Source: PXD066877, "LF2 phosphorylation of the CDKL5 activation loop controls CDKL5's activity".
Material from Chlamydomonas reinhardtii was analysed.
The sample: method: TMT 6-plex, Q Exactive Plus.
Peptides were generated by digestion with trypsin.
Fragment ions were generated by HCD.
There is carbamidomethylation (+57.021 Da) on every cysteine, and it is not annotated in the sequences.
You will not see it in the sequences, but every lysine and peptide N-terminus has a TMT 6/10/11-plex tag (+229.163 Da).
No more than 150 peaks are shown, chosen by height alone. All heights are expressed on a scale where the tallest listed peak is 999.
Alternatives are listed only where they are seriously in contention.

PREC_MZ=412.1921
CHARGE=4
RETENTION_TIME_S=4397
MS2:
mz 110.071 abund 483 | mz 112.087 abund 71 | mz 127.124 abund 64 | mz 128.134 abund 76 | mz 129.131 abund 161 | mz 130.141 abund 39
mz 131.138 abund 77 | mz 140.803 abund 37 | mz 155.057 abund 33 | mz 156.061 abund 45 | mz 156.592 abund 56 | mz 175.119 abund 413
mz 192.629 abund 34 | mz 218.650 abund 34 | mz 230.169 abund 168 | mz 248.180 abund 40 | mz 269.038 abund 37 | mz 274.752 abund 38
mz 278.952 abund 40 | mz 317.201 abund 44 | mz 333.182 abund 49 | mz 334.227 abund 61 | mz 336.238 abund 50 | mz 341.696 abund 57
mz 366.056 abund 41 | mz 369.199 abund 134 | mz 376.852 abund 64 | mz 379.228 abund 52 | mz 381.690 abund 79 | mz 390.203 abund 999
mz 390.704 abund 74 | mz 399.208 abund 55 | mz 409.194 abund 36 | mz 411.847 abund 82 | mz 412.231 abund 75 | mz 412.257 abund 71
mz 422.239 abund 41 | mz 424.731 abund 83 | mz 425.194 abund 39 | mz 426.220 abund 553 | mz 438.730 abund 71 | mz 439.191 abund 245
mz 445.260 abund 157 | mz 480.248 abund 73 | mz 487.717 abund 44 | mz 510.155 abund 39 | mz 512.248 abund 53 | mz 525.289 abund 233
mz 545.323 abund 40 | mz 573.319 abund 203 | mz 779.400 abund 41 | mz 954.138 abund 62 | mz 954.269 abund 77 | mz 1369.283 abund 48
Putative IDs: {"SQQHS(+79.97)PM(+15.99)VGGHR": "99%"}
PTMs: phosphorylation on S5 and oxidation on M7
Theoretical neutral mass: 1644.7395 Da
Share of listed intensity explained: 75%
Bond coverage: 10 of 11
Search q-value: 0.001
Protein match: Uncharacterized protein (CHLRE_01g009500v5, A0A2K3E5B6)
Residues: 677-688
Protein's organism: Chlamydomonas reinhardtii
Assignments: 390.203 [b5-H3PO4++]; 426.220 [y4+]; 110.071 [immonium H]; 175.119 [y1+]; 439.191 [b5++]; 525.289 [y5+]; 573.319 [b3+]; 230.169 [cleaved tag]; 129.131 [reporter ion]; 445.260 [b2+]; 369.199 [y3+]; 131.138 [reporter ion]; 128.134 [reporter ion]; 390.704 [b5-H3PO4++ 13C]; 112.087 [immonium R-NH3]; 438.730 [b6-H3PO4++]; 127.124 [reporter ion]; 156.592 [y2++]; 512.248 [b7-H3PO4++]; 317.201 [b1+]; 487.717 [b6++]; 779.400 [b5-H3PO4+]; 545.323 [a3+]; 130.141 [reporter ion]; 409.194 [y4-NH3+]